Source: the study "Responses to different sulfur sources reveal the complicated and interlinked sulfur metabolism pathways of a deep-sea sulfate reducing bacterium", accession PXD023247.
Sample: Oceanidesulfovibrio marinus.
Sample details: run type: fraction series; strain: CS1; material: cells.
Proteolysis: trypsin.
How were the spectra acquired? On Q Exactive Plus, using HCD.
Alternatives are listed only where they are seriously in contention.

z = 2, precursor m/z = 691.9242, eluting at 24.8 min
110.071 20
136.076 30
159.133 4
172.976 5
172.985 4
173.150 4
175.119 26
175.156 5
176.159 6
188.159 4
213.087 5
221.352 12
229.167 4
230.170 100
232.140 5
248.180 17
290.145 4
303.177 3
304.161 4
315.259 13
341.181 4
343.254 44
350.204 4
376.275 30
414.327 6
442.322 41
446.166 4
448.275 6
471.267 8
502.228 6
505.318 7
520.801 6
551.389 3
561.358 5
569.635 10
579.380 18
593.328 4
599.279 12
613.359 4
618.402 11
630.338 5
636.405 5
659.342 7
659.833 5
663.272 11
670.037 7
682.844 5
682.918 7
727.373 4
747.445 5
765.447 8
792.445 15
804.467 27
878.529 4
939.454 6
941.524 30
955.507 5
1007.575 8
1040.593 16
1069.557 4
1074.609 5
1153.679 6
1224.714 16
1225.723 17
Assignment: [TMT6plex]-LVHGELEK[TMT6plex] (confidence 99%)
Theoretical neutral mass: 1381.8335 Da; Backbone bonds with an ion: 7 of 7; From protein: MBL fold metallo-hydrolase (DQK91_08175, A0A6P1ZHB3); Organism: Oceanidesulfovibrio marinus; Precursor neutral mass: 1381.834 Da; Order not shown by the fragments: none
Fragment annotation:
imm(H) 110.07
cleaved tag 230.17
a1 315.26
b1 343.25
y1 376.28
a2 414.33
b2 442.32
y6(2+) 471.27
y2 505.32
y7(2+) 520.80
a3 551.39
b3 579.38
y3 618.40
b4 636.41
prec-18(2+) 682.92
y4 747.45
b5 765.45
y5 804.47
b6 878.53
y6 941.52
b7 1007.58
y7 1040.59